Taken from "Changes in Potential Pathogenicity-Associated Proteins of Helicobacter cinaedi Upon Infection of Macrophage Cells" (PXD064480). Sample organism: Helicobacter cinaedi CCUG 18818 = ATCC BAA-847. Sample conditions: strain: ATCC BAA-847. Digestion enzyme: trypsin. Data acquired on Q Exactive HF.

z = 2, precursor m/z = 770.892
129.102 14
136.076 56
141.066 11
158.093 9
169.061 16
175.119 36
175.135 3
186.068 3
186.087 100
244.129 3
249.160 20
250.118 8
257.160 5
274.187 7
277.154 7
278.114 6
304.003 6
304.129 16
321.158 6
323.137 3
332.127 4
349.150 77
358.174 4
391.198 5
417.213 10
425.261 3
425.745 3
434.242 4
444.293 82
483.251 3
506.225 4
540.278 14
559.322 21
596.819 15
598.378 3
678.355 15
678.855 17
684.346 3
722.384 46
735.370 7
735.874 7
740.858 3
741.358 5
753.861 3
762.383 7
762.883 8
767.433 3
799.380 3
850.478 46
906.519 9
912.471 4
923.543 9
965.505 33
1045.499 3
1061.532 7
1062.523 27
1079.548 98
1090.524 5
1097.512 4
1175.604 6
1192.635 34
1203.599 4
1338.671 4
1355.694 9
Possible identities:
* ANYINDKYDGLVR [0.99]
PTMs: none | Molecular formula: C68H105N19O22 | Calculated monoisotopic mass: 1539.7682 Da | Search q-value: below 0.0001 | Source protein: MORN repeat protein (HCBAA847_0424, A0AAI8MLD4) | Position in protein: 75-87 | Species: Helicobacter cinaedi | Precursor neutral mass: 1539.769 Da | Stretches of unproven order: G10-L11
Ions assigned: y1 +R = 175.119, y2 +V = 274.187, y4 +GL = 444.293, y5 +D = 559.322, y6 +Y = 722.384, y7 +K = 850.478, y7^2 = 425.745, y8 +D = 965.505, y9 +N = 1079.548, y9^2 = 540.278, y10 +I = 1192.635, y10^2 = 596.819, y11 +Y = 1355.694, y11^2 = 678.355, y12^2 +N = 735.370, b2 +AN = 186.087, b3 +Y = 349.150, y2-17 = 257.160, y9-18 = 1061.532, y9-17 = 1062.523, y10-17 = 1175.604, y11-17 = 1338.671, b2-17 = 169.061, b3-17 = 332.127, a2 = 158.093, a3 = 321.158, prec-17^2 = 762.383, internal-DK = 244.129, internal-YI-28 = 249.160, internal-NY-28 = 250.118, internal-YI = 277.154, internal-NY = 278.114, internal-NDK = 358.174, internal-NYI = 391.198, internal-YIND = 506.225, Imm-Y = 136.076, y11^2+i = 678.855, y12^2+i = 735.874, prec-17^2+i = 762.883